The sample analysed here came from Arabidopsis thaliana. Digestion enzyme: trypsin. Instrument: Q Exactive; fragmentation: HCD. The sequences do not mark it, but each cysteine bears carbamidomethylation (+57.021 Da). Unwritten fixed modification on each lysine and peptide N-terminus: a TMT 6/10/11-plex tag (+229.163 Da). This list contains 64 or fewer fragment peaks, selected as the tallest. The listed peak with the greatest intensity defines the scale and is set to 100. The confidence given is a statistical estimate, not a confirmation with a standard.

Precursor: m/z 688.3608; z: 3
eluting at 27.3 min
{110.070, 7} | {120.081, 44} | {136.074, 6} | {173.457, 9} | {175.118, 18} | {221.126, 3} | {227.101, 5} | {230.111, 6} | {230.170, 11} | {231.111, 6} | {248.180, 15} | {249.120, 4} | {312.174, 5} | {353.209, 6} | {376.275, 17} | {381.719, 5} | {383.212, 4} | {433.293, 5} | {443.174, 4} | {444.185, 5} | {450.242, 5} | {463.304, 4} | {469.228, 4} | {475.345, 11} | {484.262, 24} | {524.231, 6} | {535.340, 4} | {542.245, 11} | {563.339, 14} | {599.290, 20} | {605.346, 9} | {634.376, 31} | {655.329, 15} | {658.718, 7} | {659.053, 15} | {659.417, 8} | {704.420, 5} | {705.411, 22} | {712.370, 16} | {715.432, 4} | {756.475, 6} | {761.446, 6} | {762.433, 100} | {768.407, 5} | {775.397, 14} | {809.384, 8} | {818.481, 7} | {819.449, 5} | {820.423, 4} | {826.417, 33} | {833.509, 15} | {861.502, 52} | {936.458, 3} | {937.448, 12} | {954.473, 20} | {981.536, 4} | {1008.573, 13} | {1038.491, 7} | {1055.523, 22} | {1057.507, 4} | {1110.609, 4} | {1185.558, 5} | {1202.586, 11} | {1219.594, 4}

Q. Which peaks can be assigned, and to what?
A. y1 +R 175.118, y2 +H 312.174, y3 +A 383.212, y4 +T 484.262, y5 +D 599.290, y6 +L 712.370, y7 +N 826.417, y8 +Q 954.473, y9 +T 1055.523, y10 +F 1202.586, b3 +YGL 563.339, b4 +A 634.376, b5 +A 705.411, b6 +G 762.433, b7 +V 861.502, b8 +F 1008.573, y7-NH3 809.384, y8-H2O 936.458, y8-NH3 937.448, y8-NH3++ 469.228, y9-NH3 1038.491, y10-NH3 1185.558, a3 535.340, a7 833.509, int(TQ) 230.111, immonium H 110.070, immonium F 120.081, immonium Y 136.074, tag ion 230.170

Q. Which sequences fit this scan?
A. YGLAAGVFTQNLDTAHR 90%